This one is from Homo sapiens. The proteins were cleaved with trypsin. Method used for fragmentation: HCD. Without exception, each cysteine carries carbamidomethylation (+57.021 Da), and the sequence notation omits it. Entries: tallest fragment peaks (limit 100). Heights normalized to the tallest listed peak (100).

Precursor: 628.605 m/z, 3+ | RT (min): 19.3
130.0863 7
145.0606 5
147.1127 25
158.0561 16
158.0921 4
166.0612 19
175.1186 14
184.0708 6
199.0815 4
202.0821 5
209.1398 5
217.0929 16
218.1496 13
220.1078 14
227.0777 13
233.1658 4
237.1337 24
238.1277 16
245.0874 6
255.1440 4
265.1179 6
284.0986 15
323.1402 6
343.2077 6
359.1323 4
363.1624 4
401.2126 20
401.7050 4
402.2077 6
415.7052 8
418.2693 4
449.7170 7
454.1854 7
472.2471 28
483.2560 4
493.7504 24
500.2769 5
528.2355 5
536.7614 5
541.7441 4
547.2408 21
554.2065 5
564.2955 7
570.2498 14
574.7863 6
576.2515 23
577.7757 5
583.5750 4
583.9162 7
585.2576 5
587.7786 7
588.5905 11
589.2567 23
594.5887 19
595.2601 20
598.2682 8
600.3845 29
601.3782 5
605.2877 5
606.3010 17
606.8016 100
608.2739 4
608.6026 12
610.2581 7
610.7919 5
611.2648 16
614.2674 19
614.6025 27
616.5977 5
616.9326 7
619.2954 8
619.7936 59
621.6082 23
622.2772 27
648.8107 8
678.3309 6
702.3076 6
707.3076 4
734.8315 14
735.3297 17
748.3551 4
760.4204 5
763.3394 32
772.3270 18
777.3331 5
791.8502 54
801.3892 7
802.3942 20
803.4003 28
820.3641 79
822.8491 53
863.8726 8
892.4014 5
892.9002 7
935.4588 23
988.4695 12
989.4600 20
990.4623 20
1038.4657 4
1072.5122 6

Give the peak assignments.
mz,ion
175.1186,y1 +R
401.2126,y3 +PE
500.2769,y4 +V
935.4588,y9
1072.5122,y10 +H
536.7614,y10^2
605.2877,y11^2 +H
648.8107,y12^2 +S
734.8315,y14^2 +GD
763.3394,y15^2 +G
791.8502,y16^2 +G
820.3641,y17^2 +G
547.2408,y17^3
863.8726,y18^2 +S
576.2515,y18^3
892.4014,y19^2 +G
595.2601,y19^3
158.0561,b2 +(+43.01)-GG
245.0874,b3 +S
359.1323,b5 +GG
158.0921,y1-17
483.2560,y4-17
803.4003,y7-18
402.2077,y7-18^2
227.0777,b3-18
284.0986,b4-18
217.0929,a3
184.0708,int GSG-18
202.0821,int GSG
735.3297,y14^2+i
892.9002,y19^2+i

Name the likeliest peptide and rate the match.
(+43.01)-GGSGGGGDSHHGGASYVPER
Match confidence: firm